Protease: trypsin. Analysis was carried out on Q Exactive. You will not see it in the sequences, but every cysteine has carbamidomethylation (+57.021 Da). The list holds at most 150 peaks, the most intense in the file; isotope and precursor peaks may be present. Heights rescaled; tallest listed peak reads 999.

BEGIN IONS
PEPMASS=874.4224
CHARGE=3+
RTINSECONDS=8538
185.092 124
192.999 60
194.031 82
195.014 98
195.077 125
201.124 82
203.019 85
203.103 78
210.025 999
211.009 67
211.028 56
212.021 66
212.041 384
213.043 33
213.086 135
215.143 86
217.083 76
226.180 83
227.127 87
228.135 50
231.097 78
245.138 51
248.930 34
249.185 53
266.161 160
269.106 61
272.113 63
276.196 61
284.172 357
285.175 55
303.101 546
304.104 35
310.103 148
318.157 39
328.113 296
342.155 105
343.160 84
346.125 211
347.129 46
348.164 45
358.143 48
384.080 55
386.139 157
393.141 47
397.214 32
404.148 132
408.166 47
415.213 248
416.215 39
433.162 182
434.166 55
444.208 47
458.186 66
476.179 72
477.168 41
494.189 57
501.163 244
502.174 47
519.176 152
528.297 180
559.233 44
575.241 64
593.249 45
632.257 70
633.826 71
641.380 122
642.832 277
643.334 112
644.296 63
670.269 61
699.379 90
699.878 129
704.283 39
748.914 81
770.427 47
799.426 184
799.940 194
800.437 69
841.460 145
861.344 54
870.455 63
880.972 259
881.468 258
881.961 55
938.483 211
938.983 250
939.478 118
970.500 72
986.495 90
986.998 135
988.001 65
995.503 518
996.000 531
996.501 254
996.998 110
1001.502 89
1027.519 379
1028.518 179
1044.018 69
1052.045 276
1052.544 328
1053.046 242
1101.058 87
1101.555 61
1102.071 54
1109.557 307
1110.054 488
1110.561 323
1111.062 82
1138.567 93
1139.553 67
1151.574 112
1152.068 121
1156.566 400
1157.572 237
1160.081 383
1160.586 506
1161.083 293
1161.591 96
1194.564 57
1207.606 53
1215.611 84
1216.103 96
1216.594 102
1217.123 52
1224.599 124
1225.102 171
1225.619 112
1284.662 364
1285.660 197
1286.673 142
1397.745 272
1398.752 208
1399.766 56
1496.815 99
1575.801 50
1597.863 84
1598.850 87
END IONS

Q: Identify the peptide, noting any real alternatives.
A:
1. [+42.0106]-METDLNDYTVIKEGEAEILMHK [confident, 99%]

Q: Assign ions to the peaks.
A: b2 (303.101), y17++ isotope (996.000), y17++ (995.503), y20++ isotope (1160.586), y19++ isotope (1110.054), y10 (1156.566), y20++ (1160.081), y9 (1027.519), y11 (1284.662), y2 (284.172), y18++ isotope (1052.544), y19++ 2nd isotope (1110.561), y19++ (1109.557), int ETD-H2O (328.113), y20++ 2nd isotope (1161.083), y11++ (642.832), y18++ (1052.045), y12 (1397.745), y15++ (880.972), y15++ isotope (881.468), y17++ 2nd isotope (996.501), y16++ isotope (938.983), y3 (415.213), b4-H2O (501.163), y18++ 2nd isotope (1053.046), y10 isotope (1157.572), int ETD (346.125), y16++ (938.483), y12 isotope (1398.752), y11 isotope (1285.660), y4 (528.297), y9 isotope (1028.518), y21++ isotope (1225.102), y2-H2O (266.161), b3-H2O (386.139), b4 (519.176), y7 (841.460), y11 2nd isotope (1286.673), y17-NH3++ (986.998), int ET-H2O (213.086), b3 (404.148), y12++ isotope (699.878), y21++ (1224.599), y5 (641.380), y20-NH3++ isotope (1152.068), y16++ 2nd isotope (939.478), y20-NH3++ (1151.574), y11++ isotope (643.334), y17++ 3rd isotope (996.998), y13 (1496.815), y20++ 3rd isotope (1161.591), y10-H2O (1138.567), y12++ (699.379), y17-H2O++ (986.495), y14 (1597.863), int DLN (343.160), int TV (201.124), y19++ 3rd isotope (1111.062), y13++ (748.914), int ET (231.097), int ET-CO (203.103), int TD (217.083), y8 (970.500), y11-H2O++ (633.826), b5 (632.257), int DLND (458.186), int MH (269.106), int NDYT (494.189), y12 2nd isotope (1399.766), y2 isotope (285.175), int LN (228.135), int TDLN (444.208), int NDY (393.141), y6 (770.427), int ETD isotope (347.129), y3 isotope (416.215), b2 isotope (304.104)

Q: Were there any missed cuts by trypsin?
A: The peptide has 1, after K12.

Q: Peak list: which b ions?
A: b2, b3, b4 and b5.

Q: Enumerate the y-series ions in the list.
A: y2, y3, y4, y5, y6, y7, y8, y9, y10, y11, y12, y13, y14, y15, y16, y17, y18, y19, y20 and y21.